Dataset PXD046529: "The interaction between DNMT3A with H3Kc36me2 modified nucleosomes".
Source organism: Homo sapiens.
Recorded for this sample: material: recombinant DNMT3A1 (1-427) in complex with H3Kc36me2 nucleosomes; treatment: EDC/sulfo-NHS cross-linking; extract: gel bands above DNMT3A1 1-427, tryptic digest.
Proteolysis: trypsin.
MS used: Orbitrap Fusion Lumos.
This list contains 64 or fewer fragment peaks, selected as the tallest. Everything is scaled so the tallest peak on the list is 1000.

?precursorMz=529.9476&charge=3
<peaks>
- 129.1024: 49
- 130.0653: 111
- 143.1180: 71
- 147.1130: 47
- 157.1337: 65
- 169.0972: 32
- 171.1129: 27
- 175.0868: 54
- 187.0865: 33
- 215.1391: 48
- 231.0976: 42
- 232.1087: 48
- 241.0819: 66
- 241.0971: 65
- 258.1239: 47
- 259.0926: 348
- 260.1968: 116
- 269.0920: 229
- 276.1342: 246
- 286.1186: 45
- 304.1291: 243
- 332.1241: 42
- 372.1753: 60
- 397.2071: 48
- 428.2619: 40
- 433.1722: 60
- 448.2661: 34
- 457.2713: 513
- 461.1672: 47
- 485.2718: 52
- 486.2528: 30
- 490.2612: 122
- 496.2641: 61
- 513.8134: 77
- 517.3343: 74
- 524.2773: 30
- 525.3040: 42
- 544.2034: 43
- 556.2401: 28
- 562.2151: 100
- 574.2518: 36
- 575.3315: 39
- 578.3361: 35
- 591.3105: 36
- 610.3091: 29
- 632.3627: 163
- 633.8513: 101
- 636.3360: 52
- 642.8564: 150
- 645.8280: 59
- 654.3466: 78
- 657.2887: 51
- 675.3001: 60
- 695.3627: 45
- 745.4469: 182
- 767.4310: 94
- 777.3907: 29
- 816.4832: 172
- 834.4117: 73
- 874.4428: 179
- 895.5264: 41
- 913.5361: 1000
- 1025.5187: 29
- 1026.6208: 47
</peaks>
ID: TW(ox)EEIPALDKELK (0.75)
Precursor neutral mass: 1586.821 Da
Fragment matches:
<peaks>
- 129.1024: 49 (y1-H2O)
- 130.0653: 111 (?)
- 143.1180: 71 (?)
- 147.1130: 47 (y1)
- 157.1337: 65 (?)
- 169.0972: 32 (internal-PA)
- 171.1129: 27 (?)
- 175.0868: 54 (?)
- 187.0865: 33 (?)
- 215.1391: 48 (?)
- 231.0976: 42 (internal-EE-CO)
- 232.1087: 48 (?)
- 241.0819: 66 (internal-EE-H2O)
- 241.0971: 65 (?)
- 258.1239: 47 (?)
- 259.0926: 348 (internal-EE)
- 260.1968: 116 (y2)
- 269.0920: 229 (?)
- 276.1342: 246 (a2)
- 286.1186: 45 (b2-H2O)
- 304.1291: 243 (b2)
- 332.1241: 42 (internal-W(ox)E)
- 372.1753: 60 (internal-EEI)
- 397.2071: 48 (internal-PALD)
- 428.2619: 40 (?)
- 433.1722: 60 (b3)
- 448.2661: 34 (y8-H2O(2+))
- 457.2713: 513 (y8(2+))
- 461.1672: 47 (internal-W(ox)EE)
- 485.2718: 52 (?)
- 486.2528: 30 (internal-LDKE)
- 490.2612: 122 (?)
- 496.2641: 61 (y12(3+))
- 513.8134: 77 (y9(2+))
- 517.3343: 74 (y4)
- 524.2773: 30 (prec-NH3(3+))
- 525.3040: 42 (internal-PALDK)
- 544.2034: 43 (b4-H2O)
- 556.2401: 28 (?)
- 562.2151: 100 (b4)
- 574.2518: 36 (internal-W(ox)EEI)
- 575.3315: 39 (?)
- 578.3361: 35 (y10(2+))
- 591.3105: 36 (?)
- 610.3091: 29 (?)
- 632.3627: 163 (y5)
- 633.8513: 101 (y11-H2O(2+))
- 636.3360: 52 (?)
- 642.8564: 150 (y11(2+))
- 645.8280: 59 (?)
- 654.3466: 78 (internal-PALDKE)
- 657.2887: 51 (b5-H2O)
- 675.3001: 60 (b5)
- 695.3627: 45 (?)
- 745.4469: 182 (y6)
- 767.4310: 94 (?)
- 777.3907: 29 (?)
- 816.4832: 172 (y7)
- 834.4117: 73 (?)
- 874.4428: 179 (?)
- 895.5264: 41 (y8-H2O)
- 913.5361: 1000 (y8)
- 1025.5187: 29 (?)
- 1026.6208: 47 (y9)
</peaks>